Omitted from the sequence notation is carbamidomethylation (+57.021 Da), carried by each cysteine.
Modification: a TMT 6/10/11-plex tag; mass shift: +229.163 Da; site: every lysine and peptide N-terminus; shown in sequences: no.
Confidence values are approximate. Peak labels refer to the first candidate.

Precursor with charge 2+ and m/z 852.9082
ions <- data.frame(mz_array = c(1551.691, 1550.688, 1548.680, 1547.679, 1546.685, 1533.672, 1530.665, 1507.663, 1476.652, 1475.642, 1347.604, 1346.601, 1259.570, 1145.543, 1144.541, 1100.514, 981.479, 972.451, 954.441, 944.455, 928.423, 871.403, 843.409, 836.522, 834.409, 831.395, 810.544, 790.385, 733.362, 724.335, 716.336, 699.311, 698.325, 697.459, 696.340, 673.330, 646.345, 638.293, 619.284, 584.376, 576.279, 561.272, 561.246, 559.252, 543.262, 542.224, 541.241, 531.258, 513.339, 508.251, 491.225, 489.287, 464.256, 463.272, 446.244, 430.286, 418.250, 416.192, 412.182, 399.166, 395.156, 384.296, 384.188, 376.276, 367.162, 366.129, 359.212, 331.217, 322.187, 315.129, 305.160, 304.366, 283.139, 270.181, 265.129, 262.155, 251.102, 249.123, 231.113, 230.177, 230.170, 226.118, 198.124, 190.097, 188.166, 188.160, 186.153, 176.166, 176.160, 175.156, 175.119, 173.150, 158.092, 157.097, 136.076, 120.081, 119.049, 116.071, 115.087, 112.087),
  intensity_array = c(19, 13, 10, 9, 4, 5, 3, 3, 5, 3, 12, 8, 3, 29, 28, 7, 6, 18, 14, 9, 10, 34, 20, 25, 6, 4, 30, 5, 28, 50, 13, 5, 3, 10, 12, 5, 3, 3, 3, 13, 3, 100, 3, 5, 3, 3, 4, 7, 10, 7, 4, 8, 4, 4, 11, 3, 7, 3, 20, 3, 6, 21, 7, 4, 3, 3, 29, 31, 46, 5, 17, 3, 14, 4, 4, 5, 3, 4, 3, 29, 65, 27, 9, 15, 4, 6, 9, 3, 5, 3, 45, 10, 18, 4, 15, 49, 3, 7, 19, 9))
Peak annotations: 112.087 R-NH3 immonium, 120.081 F immonium, 136.076 Y immonium, 158.092 y1-NH3, 175.119 y1, 198.124 int. PQ-CO, 226.118 int. PQ, 230.170 tag ion, 231.113 int. FT-H2O, 249.123 int. FT, 283.139 int. PQG, 305.160 y2-NH3, 315.129 int. QGE, 322.187 y2, 331.217 a1, 359.212 b1, 366.129 int. SDY, 384.188 int. TPQG, 412.182 int. PQGE, 418.250 a2, 446.244 b2, 491.225 y4-NH3, 508.251 y4, 543.262 b3-H2O, 559.252 int. PQGEF, 561.272 b3, 619.284 y5-NH3, 696.340 a4, 716.336 y6-NH3, 724.335 b4, 733.362 y6, 834.409 y7, 843.409 a5, 871.403 b5, 944.455 a6, 954.441 b6-H2O, 972.451 b6, 981.479 y8, 1144.541 y9, 1145.543 y9 M+1, 1259.570 y10, 1346.601 y11, 1347.604 y11 M+1
ID: ESDYFTPQGEFR 99%
Mods: only the fixed ones
Monoisotopic mass: 1703.7994 Da
Intensity explained: 67%
Cleavages seen: 9 of 11
Taxon: Homo sapiens
Neutral mass: 1703.802 Da
Residues whose order the peaks leave open: P7-Q8, G9-E10

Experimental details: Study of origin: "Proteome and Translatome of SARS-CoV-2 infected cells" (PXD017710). Sample from Homo sapiens. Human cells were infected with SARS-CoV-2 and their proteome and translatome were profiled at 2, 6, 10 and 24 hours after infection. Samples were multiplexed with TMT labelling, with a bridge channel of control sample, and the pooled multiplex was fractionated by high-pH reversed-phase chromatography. The sample: run type: fraction series; material: cells; fraction: 2. The proteins had been digested by trypsin. MS/MS on Q Exactive HF, fragmentation by HCD.